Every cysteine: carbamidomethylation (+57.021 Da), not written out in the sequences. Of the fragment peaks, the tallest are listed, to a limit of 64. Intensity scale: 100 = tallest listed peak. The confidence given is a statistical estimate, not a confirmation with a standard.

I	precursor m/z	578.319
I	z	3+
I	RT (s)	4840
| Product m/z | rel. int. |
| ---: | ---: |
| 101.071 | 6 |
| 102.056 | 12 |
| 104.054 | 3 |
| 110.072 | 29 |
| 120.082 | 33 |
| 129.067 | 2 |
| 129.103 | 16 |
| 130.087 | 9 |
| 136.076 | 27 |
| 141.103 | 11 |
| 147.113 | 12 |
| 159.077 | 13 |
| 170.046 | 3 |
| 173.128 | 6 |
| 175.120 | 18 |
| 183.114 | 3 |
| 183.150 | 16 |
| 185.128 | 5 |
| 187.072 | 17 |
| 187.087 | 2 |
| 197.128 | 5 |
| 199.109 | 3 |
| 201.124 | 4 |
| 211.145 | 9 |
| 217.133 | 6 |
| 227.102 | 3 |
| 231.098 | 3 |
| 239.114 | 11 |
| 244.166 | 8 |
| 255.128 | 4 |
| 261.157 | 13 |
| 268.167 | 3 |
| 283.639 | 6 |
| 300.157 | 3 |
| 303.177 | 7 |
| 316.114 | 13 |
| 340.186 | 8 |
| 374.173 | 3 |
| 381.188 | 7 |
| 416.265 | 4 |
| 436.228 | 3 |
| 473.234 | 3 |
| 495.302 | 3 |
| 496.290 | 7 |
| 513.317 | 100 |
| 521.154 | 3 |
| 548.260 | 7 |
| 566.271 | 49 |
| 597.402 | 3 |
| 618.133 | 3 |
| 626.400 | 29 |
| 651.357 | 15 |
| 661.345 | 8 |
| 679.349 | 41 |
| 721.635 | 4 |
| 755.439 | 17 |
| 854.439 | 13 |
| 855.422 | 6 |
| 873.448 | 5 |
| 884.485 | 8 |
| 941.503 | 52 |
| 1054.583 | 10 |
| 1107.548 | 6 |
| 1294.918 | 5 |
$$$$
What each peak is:
101.071,immonium Q
102.056,immonium E
110.072,immonium H
129.067,int GA
159.077,int GE-CO
175.120,y1
183.150,int IP-CO
187.072,int GE
211.145,int IP
239.114,b2
255.128,b5 2+
268.167,int PLG
283.639,b6 2+
300.157,int IGE
303.177,y3
316.114,int GEE
340.186,b7 2+
381.188,b4
416.265,y4
496.290,y5-NH3
513.317,y5
548.260,b6-H2O
566.271,b6
626.400,y6
651.357,a7
661.345,b7-H2O
679.349,b7
755.439,y7
884.485,y8
941.503,y9
1054.583,y10
1107.548,b11
Best candidate: HTAAQGLIGEEIPLGAR
Chance of being right: 0.99
PTMs: none
Calculated mass: 1731.9268 Da
Cleavages seen: 13 of 16
From protein: HD-GYP domain-containing protein (HMPREF9195_00955, A0AA87TF75)
Neutral mass: 1731.935 Da
Order not fixed by the main ion series: H1-T2, G15-A16

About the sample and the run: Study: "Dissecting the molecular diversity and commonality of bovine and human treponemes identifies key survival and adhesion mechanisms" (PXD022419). The sample was digested using trypsin. MS used: Q Exactive.